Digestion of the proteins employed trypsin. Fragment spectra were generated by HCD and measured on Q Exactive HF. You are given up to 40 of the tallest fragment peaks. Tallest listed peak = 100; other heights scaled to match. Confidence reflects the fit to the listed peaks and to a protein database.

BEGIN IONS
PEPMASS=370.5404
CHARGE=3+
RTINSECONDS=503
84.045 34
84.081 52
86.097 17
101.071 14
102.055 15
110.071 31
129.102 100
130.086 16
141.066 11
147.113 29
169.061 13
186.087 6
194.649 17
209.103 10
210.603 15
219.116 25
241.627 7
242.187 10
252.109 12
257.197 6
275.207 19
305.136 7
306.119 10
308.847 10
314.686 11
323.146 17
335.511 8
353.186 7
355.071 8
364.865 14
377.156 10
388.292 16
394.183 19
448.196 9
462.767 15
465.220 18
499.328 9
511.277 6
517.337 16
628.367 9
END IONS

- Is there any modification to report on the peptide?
  Modifications to report: none.

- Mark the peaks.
  imm(E-18) 84.045 | imm(K-17) 84.081 | imm(L/I) 86.097 | imm(Q) 101.071 | imm(E) 102.055 | imm(H) 110.071 | y1-18 129.102 | y1-17 130.086 | y1 147.113 | b2-17 169.061 | b2 186.087 | y3^2 194.649 | int HA 209.103 | int LK 242.187 | int NH 252.109 | y2-18 257.197 | y2 275.207 | b3-18 305.136 | b3-17 306.119 | y8^3 308.847 | y5-17^2 314.686 | b3 323.146 | parent-17^3 364.865 | b4-17 377.156 | y3 388.292 | b4 394.183 | b5-17 448.196 | y8^2 462.767 | b5 465.220 | y4-18 499.328 | y9-17^2 511.277 | y4 517.337 | y5-17 628.367

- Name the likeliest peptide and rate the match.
  ANHAAQELKK, confident